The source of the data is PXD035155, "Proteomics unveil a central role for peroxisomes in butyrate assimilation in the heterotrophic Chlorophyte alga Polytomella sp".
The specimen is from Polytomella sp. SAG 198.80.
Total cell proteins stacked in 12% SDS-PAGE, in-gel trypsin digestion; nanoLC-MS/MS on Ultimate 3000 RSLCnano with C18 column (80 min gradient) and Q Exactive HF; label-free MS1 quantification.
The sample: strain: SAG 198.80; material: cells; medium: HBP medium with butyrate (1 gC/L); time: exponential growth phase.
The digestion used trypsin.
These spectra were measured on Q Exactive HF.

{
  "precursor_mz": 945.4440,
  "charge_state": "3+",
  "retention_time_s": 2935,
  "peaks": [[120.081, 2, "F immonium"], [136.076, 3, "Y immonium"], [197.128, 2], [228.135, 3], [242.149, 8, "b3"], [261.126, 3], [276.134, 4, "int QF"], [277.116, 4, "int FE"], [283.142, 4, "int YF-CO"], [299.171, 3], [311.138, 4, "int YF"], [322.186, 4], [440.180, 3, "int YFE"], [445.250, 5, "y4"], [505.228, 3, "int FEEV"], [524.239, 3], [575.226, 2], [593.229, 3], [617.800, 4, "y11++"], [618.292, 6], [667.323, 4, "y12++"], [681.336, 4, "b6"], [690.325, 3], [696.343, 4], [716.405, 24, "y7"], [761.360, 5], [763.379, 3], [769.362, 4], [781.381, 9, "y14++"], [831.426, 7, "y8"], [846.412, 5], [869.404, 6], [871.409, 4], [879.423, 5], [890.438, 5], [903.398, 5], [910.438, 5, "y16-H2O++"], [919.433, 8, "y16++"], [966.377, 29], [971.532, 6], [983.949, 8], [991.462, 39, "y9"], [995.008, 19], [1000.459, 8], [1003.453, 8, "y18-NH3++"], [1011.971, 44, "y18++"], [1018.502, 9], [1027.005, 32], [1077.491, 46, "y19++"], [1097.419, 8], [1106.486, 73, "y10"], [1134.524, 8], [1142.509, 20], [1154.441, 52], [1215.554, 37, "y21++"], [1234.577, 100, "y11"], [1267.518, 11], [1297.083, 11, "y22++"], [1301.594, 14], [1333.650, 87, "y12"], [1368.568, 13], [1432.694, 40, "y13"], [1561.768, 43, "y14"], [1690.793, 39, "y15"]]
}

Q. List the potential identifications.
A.
1. AAVYFEMGQFEEVVKDC[Carbamidomethyl]DTAVNVGR, near certain, 99%

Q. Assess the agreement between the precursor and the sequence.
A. The m/z calculates to 945.4423, so the error is +1.8 ppm.